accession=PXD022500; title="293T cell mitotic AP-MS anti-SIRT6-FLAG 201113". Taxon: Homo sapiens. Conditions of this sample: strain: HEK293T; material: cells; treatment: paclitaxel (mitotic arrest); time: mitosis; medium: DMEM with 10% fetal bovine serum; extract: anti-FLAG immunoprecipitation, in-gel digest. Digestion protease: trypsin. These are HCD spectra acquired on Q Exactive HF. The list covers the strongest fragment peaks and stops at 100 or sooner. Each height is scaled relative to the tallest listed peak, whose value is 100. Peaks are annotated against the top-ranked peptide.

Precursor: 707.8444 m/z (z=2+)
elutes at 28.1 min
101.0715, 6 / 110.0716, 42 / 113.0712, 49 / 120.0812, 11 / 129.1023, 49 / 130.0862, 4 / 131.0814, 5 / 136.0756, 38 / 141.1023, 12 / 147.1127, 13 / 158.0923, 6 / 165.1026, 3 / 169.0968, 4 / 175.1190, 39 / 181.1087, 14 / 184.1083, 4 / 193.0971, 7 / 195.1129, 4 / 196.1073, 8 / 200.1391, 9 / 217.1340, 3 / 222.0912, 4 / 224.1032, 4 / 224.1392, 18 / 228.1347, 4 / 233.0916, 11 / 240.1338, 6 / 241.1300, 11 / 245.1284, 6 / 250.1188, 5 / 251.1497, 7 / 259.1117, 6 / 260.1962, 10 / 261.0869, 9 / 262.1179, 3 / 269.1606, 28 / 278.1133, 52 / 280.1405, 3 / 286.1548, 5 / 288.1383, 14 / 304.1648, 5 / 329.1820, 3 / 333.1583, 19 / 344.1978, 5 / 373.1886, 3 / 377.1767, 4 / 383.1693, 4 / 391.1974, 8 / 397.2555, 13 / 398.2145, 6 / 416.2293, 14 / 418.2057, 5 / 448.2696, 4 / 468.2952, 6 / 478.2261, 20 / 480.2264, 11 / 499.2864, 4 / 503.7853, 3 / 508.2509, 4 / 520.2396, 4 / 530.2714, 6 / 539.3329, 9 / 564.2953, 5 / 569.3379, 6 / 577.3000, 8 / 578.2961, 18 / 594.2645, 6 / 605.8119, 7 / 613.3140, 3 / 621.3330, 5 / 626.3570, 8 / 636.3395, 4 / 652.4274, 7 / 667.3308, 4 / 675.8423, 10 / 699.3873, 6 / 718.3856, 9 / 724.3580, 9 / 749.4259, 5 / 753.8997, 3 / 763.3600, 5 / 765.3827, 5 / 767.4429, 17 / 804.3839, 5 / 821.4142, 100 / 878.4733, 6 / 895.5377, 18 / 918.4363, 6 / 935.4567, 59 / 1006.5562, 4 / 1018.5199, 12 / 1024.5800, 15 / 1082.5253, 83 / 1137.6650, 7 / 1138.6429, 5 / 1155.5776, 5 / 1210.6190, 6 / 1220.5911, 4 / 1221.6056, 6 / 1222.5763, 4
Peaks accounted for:
175.1190 → y1
377.1767 → y3
478.2261 → y4
724.3580 → y6
821.4142 → y7
935.4567 → y8
1082.5253 → y9
1210.6190 → y10
605.8119 → y10++
333.1583 → b2
480.2264 → b3
594.2645 → b4
158.0923 → y1-NH3
804.3839 → y7-NH3
918.4363 → y8-NH3
269.1606 → b2-CH4SO
416.2293 → b3-CH4SO
530.2714 → b4-CH4SO
675.8423 → p-CH4SO++
344.1978 → internal PFV
120.0812 → imm F
Candidate: [Carbamidomethyl]-M[Oxidation]KFNPFVTSDR
Reliability: very likely, 90%
Modifications: carbamidomethylation on the N-terminus and oxidation on M1
Chemical formula: C62H95N17O19S
Calculated mass: 1413.6711 Da
Precursor error: +2.2 ppm
Backbone bonds with an ion: 8 of 10
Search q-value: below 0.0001